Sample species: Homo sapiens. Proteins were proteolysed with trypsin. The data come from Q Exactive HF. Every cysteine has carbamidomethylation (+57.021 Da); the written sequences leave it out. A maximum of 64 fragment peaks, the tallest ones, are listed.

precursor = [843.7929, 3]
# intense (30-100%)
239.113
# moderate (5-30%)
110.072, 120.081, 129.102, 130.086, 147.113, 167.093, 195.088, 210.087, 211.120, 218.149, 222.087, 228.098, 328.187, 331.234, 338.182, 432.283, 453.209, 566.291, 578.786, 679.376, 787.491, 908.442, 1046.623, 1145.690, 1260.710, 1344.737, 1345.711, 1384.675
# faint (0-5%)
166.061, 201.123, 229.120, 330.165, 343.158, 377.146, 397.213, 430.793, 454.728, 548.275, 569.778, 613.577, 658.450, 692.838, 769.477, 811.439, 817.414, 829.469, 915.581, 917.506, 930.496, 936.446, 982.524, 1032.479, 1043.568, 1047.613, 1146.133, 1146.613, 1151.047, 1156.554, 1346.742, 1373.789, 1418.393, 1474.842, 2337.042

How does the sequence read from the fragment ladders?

A neutral mass of 2528.357 Da follows from the precursor at m/z 843.7929 with charge 3+.

y series from the C-terminal end, starting value H2O + H+ (19.018):
y1 147.113: +128.095 = K
y2 218.149: +71.036 = A
y3 331.234: +113.085 = L/I
y4 432.283: +101.049 = T
y6 658.450: +226.167 = maybe L/I + L/I
y7 787.491: +129.041 = E
y8 915.581: +128.090 = K
y9 1046.623: +131.042 = M
y10 1145.690: +99.067 = V
y11 1260.710: +115.020 = D
y12 1373.789: +113.079 = L/I
y13 1474.842: +101.053 = T
The last y ion falls 1054.52 short of MH+, which corresponds to a stretch of undetermined residues

b ions in order from the N-terminus, measured from a proton (1.007):
b2 239.113: +238.106 = possibly H + T
b3 338.182: +99.069 = V
b4 453.209: +115.027 = D
b5 566.291: +113.082 = L/I
b6 679.376: +113.085 = L/I
b8 908.442: +229.066 = possibly D + N
b10 1156.554: +248.112 = possibly F + T
b12 1384.675: +228.121 = possibly D + L/I, or E + V

Across the two ladders, b 908.442 to the complement of y 1474.842: 147.09 = F

So far the sequence reads [238.106]VDLL[229.066]FTLDVMKE[226.167]TLAK, with masses in place of the unread parts. L stands for leucine or isoleucine, which have the same mass.

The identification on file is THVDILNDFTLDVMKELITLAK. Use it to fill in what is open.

238.106: TH, 238.107 by calculation
229.066: ND, 229.070 by calculation
226.167: LI, 226.168 by calculation
Calculated mass 2528.356 Da; observed 2528.357 Da.

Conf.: 0.99
Marked peaks: immonium H at 110.07, immonium F at 120.08, y1-H2O at 129.10, y1-NH3 at 130.09, y1 at 147.11, y2-NH3 at 201.12, a2 at 211.12, y2 at 218.15, b2 at 239.11, VDI internal at 328.19, TLD internal at 330.17, y3 at 331.23, b3 at 338.18, LND internal at 343.16, NDF internal at 377.15, b7++ at 397.21, y4 at 432.28, b4 at 453.21, b8++ at 454.73, b5-H2O at 548.28, b5 at 566.29, b10-H2O++ at 569.78, b10++ at 578.79, y6 at 658.45, b6 at 679.38, b12++ at 692.84, y7-H2O at 769.48, y7 at 787.49, b8 at 908.44, y8 at 915.58, b16++ at 936.45, y17++ at 982.52, y9 at 1046.62, y10 at 1145.69, y20++ at 1146.13, b10 at 1156.55, y11 at 1260.71, y12 at 1373.79, b12 at 1384.68, y13 at 1474.84